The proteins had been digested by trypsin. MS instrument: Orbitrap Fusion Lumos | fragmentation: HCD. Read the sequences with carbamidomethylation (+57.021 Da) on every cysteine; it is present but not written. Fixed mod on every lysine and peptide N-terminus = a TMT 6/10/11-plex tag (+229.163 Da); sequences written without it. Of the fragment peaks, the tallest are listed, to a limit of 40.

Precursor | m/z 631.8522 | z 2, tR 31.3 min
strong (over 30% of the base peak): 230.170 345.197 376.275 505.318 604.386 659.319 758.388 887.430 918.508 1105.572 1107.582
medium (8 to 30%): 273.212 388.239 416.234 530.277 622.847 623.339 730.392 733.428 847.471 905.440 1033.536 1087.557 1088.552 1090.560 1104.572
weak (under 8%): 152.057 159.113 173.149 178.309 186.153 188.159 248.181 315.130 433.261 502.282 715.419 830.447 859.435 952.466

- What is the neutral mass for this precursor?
  Applying (m/z − 1.00728) × 2 yields 1261.690 Da.

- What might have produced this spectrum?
  DANEVEK 99%

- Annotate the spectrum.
  y1 = 376.275, y2 = 505.318, y3 = 604.386, y4 = 733.428, y5 = 847.471, y6 = 918.508, b1 = 345.197, b2 = 416.234, b3 = 530.277, b4 = 659.319, b5 = 758.388, b6 = 887.430, y4-H2O = 715.419, y5-NH3 = 830.447, a2 = 388.239, a3 = 502.282, a5 = 730.392, a6 = 859.435, p-H2O 2+ = 622.847, p-NH3 2+ = 623.339, int ANE = 315.130, cleaved tag = 230.170